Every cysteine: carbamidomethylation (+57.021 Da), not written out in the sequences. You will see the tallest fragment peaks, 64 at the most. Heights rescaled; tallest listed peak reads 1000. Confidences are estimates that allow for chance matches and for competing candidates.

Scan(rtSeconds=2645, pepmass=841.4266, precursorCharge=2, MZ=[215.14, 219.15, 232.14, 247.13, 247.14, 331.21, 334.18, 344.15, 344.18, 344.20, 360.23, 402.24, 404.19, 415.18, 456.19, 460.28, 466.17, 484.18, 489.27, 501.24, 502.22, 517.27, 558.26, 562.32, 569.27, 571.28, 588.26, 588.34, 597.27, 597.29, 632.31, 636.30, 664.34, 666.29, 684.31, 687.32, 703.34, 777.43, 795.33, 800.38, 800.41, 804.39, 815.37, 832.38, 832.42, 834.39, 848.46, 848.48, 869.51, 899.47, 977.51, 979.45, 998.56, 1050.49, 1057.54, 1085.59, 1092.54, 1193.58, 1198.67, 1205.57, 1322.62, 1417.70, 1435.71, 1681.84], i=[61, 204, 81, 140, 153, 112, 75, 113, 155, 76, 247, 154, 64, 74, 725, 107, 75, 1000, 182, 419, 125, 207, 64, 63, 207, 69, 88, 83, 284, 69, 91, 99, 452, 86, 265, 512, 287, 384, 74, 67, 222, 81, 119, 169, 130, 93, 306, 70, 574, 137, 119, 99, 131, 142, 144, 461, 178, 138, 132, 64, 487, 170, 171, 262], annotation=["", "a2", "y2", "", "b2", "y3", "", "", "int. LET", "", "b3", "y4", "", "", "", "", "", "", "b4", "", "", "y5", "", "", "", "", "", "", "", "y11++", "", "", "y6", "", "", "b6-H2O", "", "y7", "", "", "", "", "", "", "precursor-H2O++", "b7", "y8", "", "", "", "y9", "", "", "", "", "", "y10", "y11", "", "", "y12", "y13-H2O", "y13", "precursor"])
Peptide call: FVLETDEALFDAVGR
Conf.: 0.99
Mods: none | Formula: C76H116N18O25 | Calculated mass: 1680.8359 Da | Matched intensity: 40% | Bonds covered: 12 of 14 | Source protein: GTP pyrophosphokinase rsh (spoT, A0A0H3C9W6) | Protein positions: 539-553 | Precursor neutral mass: 1680.839 Da
Probable second peptide in the scan: AYVSNTGAATTWTAASAVLWPGDGR (3+), giving b3 334.18, y4 404.19, y5 501.24, y7 800.41, y8 899.47, y10 1057.54

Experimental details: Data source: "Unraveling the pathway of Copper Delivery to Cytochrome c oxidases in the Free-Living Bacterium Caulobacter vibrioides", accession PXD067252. Source species: Caulobacter vibrioides NA1000. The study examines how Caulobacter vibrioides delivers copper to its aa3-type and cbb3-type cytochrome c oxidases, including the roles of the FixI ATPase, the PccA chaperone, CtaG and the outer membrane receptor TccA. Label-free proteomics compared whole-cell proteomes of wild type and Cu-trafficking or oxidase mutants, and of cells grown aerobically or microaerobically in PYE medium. Recorded for this sample: strain: NA1000; material: whole cells. The proteins were cleaved with trypsin. Note that the instrument was timsTOF Pro.